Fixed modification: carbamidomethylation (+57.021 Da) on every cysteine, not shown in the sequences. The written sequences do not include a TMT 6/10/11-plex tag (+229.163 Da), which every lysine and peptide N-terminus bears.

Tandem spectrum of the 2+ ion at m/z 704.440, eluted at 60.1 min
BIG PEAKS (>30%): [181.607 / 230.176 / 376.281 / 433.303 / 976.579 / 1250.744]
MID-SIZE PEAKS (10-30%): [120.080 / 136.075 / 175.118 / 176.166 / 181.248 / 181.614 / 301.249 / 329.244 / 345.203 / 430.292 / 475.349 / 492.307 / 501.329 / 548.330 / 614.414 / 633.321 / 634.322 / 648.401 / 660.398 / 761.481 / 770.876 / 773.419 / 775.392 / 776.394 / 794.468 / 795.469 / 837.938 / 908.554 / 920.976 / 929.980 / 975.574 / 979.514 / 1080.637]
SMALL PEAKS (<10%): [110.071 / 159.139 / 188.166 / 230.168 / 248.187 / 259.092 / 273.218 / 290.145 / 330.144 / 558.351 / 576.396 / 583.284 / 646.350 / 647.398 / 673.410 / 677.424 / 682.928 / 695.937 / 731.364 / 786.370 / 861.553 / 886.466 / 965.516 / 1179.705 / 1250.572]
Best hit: VTALFVDGK
Certainty: 0.99
PTMs: only the fixed ones
Chemical formula: C60[13C]8H112N12[15N]2O17
Calculated monoisotopic mass: 1406.8539 Da
Share of listed intensity explained: 29%
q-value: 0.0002
Protein's organism: Escherichia coli
Measured neutral mass: 1406.865 Da
Labelled peaks: imm F = 120.08 | a1 = 301.25 | b1 = 329.24 | y1 = 376.28 | b2 = 430.29 | y2 = 433.30 | b3 = 501.33 | y3 = 548.33 | b4 = 614.41 | y4 = 647.40 | precursor-NH3^2 = 695.94 | b5 = 761.48 | y5 = 794.47 | b7 = 975.57

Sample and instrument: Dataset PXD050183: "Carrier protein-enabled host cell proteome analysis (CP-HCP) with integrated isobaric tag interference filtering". Material from Escherichia coli was analysed. The sample: strain: DH5-alpha; material: cell lysate digest; medium: LB broth. The peptides come from proteins digested with trypsin. Acquired on Orbitrap Fusion with HCD.